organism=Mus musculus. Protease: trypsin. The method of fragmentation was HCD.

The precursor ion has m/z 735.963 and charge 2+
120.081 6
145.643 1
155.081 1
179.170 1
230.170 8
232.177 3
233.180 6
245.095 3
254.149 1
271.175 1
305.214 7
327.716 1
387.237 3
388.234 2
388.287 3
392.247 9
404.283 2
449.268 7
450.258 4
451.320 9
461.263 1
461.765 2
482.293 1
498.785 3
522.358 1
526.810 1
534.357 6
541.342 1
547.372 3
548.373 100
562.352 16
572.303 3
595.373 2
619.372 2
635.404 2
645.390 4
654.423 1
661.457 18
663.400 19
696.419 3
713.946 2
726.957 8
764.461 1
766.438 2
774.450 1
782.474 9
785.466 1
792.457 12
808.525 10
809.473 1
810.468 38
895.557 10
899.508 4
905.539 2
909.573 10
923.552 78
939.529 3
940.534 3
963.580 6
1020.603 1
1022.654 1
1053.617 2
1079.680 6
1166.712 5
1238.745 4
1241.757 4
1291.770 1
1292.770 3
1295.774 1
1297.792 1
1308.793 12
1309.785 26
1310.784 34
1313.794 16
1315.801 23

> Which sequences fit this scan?
(tmtpro)-SGLTFLPK(tmtpro) [almost certain]

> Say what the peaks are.
120.081  immonium F
305.214  cleaved tag
392.247  b1
449.268  b2
451.320  y1
534.357  a3
548.373  y2
562.352  b3
635.404  a4
645.390  b4-H2O
661.457  y3
663.400  b4
726.957  prec-H2O^2
782.474  a5
792.457  b5-H2O
808.525  y4
810.468  b5
895.557  a6
905.539  b6-H2O
909.573  y5
923.552  b6
1020.603  b7
1022.654  y6
1079.680  y7

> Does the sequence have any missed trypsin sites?
The peptide contains none.

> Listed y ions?
y1, y2, y3, y4, y5, y6 and y7.